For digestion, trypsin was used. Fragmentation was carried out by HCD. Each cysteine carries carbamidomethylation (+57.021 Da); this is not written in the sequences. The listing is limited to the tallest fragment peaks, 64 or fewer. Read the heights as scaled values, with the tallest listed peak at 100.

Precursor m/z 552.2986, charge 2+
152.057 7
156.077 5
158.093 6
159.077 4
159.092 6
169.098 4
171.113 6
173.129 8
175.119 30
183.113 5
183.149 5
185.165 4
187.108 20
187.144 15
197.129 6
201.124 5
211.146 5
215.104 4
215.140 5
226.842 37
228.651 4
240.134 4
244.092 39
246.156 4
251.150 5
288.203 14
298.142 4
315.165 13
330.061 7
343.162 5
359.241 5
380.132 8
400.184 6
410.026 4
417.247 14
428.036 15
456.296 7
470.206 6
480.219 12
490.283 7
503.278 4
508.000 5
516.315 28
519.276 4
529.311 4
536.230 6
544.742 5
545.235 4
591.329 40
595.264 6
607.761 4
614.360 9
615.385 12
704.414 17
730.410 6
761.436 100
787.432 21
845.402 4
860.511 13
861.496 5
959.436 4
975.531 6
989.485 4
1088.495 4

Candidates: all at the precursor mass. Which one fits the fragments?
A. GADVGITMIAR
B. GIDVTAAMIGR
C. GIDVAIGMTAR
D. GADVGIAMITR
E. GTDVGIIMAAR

A, sequence GADVGITMIAR. Matching the b and y ions to the spectrum gives 12 for A, 2 for B, 3 for C, 9 for D and 3 for E.

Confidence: 0.99
Peak assignments:
y7+ 761.436
y5+ 591.329
b3+ 244.092
y1+ 175.119
internal-DV-CO 187.108
y6+ 704.414
internal-IT-CO 187.144
a4+ 315.165
y8+ 860.511
y4+ 490.283
internal-IT-H2O 197.129
b5+ 400.184
y9+ 975.531
internal-GI 171.113
y1-NH3+ 158.093
y3+ 359.241
internal-IT 215.140
b4+ 343.162
internal-DV 215.104
y2+ 246.156